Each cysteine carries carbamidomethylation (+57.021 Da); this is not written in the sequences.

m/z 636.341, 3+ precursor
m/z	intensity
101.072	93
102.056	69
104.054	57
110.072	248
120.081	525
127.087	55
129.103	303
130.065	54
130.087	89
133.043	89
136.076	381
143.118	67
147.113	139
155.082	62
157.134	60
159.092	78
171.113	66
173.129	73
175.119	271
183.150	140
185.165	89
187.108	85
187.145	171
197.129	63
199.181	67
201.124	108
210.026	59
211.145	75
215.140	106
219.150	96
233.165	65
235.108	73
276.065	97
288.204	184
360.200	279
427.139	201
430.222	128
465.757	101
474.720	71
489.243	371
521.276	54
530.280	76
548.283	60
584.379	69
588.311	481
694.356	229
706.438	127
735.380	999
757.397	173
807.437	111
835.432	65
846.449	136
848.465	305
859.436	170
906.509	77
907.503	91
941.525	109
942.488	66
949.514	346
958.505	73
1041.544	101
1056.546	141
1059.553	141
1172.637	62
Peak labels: y(1) +R at 175.119, y(3) +GQ at 360.200, y(4) +E at 489.243, y(5) +V at 588.311, y(6) +F at 735.380, y(7) +I at 848.465, y(8) +T at 949.514, b(2)++ +KK at 129.103, b(5) +DVL at 584.379, b(7) +CD at 859.436, b(7)++ at 430.222, b(8) +V at 958.505, b(9) +T at 1059.553, b(9)++ at 530.280, b(10) +I at 1172.637, b(9)-H2O at 1041.544, b(9)-H2O++ at 521.276, internal VT-CO at 173.129, internal TI-CO at 187.145, internal TI-H2O at 197.129, internal VT at 201.124, internal TI at 215.140, internal CD at 276.065, Q immonium at 101.072, E immonium at 102.056, F immonium at 120.081, C(cam) immonium at 133.043
What it could be: {"KKDVLCDVTIFVEGQR": "confident, 99%"}
Molecular formula: C83H139N23O26S
Calculated monoisotopic mass: 1905.9982 Da
Share of listed intensity explained: 58%
Bonds covered: 10 of 15
Protein's organism: Homo sapiens
Neutral mass: 1906.001 Da
Order not shown by the fragments: D3-L5, C6-D7, G14-Q15

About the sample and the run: Sample: Homo sapiens. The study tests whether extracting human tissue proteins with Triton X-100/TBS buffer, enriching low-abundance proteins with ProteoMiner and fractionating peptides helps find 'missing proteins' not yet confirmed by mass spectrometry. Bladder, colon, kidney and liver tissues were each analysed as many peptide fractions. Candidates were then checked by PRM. Recorded for this sample: material: bladder tissue; method: LC-MS/MS, Q Exactive HF. Cleaved with trypsin. Peptides were fragmented with HCD.